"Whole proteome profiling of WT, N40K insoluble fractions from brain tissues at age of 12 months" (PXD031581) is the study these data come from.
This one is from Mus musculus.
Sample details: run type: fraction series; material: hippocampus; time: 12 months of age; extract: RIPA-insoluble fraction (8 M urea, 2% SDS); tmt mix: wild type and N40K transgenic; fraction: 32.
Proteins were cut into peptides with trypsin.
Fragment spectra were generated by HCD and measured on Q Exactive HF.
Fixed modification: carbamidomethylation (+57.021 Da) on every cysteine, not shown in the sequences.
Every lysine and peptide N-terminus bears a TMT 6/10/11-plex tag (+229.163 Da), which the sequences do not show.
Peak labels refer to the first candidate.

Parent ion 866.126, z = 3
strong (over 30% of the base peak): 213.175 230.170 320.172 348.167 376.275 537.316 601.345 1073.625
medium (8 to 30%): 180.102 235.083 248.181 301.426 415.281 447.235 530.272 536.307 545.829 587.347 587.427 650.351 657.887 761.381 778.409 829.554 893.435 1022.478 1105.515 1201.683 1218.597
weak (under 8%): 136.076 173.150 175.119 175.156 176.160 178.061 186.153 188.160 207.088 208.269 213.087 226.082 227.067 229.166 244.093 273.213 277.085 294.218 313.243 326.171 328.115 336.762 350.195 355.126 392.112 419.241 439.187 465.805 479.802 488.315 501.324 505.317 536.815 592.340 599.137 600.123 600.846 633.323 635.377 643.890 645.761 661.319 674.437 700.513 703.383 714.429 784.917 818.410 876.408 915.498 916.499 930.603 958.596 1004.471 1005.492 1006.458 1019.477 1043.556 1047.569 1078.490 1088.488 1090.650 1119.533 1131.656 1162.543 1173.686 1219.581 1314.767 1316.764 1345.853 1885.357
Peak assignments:
376.275: y1
536.307: y2
650.351: y3
778.409: y4
893.435: y5
1022.478: y6
587.427: b1
294.218: b1++
700.513: b2
829.554: b3
415.281: b3++
958.596: b4
479.802: b4++
1073.625: b5
537.316: b5++
1201.683: b6
601.345: b6++
1314.767: b7
657.887: b7++
714.429: b8++
633.323: y3-NH3
761.381: y4-NH3
876.408: y5-NH3
1004.471: y6-H2O
1105.515: y7-CH4SO
1218.597: y8-CH4SO
592.340: b6-H2O++
930.603: a4
1173.686: a6
244.093: int(DQ)
277.085: int(M(ox)E)
392.112: int(M(ox)ED)
230.170: whole tag
Best match: KLEEDQIIM(ox)EDQNCK (prob. 0.99)
PTMs: oxidation on M9
Matched intensity: 56%
Measured neutral mass: 2595.356 Da
Order taken from the database: none